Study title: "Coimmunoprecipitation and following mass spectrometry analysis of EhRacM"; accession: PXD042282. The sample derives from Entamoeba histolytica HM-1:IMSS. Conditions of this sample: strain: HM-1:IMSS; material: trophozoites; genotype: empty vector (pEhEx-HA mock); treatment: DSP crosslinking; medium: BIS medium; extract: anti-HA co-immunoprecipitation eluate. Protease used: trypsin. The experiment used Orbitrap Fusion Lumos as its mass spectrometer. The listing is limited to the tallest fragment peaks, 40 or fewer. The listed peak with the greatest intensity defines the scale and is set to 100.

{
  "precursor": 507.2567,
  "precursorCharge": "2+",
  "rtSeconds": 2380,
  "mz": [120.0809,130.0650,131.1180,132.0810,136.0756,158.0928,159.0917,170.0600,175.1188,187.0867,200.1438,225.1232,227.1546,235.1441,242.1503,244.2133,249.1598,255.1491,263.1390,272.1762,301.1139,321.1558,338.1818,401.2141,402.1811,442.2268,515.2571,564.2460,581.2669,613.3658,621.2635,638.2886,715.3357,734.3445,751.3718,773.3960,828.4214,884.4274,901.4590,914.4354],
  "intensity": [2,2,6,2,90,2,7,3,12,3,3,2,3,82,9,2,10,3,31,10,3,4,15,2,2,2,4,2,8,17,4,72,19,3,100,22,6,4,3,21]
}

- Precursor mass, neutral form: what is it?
  1012.499 Da [(m/z − 1.00728) × 2].

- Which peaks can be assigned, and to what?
  751.3718 (y6), 136.0756 (imm. Y), 235.1441 (a2), 638.2886 (y5), 263.1390 (b2), 914.4354 (y7), 338.1818 (y2), 175.1188 (y1), 581.2669 (y4), 621.2635 (y5-NH3), 321.1558 (y2-NH3), 734.3445 (y6-NH3), 301.1139 (internal GNE), 158.0928 (y1-NH3), 564.2460 (y4-NH3)

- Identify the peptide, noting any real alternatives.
  1. VYIGNEYR: 99%
Probably co-isolated: WIAENPER/2 at m/z 507.75, with 401.2141 (y3), 515.2571 (y4), 715.3357 (y6), 828.4214 (y7)